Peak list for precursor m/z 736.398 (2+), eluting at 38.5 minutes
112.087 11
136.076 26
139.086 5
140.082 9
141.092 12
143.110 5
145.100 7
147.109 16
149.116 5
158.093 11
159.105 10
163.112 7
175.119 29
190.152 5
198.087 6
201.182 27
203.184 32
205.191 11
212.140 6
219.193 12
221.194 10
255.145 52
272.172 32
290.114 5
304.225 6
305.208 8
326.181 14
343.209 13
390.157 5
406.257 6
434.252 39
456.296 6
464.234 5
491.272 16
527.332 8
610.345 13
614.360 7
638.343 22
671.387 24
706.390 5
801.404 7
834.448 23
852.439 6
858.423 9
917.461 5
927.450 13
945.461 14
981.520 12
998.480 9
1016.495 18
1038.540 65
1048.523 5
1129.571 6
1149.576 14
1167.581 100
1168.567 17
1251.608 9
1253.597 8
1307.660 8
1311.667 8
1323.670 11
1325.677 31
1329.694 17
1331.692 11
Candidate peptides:
- [iTRAQ8plex]-EGFYGSALAPR, probability 99%
Modified residues: an iTRAQ 8-plex tag on the N-terminus
Chemical formula: C60[13C]7H102N17[15N]O19
Explained intensity: 52%
Stretches of unproven order: none
Peak assignments:
imm R-NH3: 112.087
imm Y: 136.076
y1-NH3: 158.093
y1: 175.119
y2-NH3: 255.145
y2: 272.172
y3-NH3: 326.181
y3: 343.209
a1: 406.257
b1: 434.252
y4: 456.296
b2: 491.272
y5: 527.332
a3: 610.345
y6: 614.360
b3: 638.343
y7: 671.387
b4: 801.404
y8: 834.448
b5: 858.423
a6: 917.461
b6-H2O: 927.450
b6: 945.461
y9: 981.520
b7-H2O: 998.480
b7: 1016.495
y10: 1038.540
b8: 1129.571

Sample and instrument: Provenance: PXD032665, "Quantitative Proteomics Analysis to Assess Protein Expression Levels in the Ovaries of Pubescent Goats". In terms of species, the sample is from Capra hircus. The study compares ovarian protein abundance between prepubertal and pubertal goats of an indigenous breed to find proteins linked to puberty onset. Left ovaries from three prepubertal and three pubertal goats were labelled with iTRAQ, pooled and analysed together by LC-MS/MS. Recorded for this sample: strain: Anhui white goat; material: ovary; itraq mix: prepubertal and pubertal ovaries. The peptides come from proteins digested with trypsin. Acquisition was done on Q Exactive HF.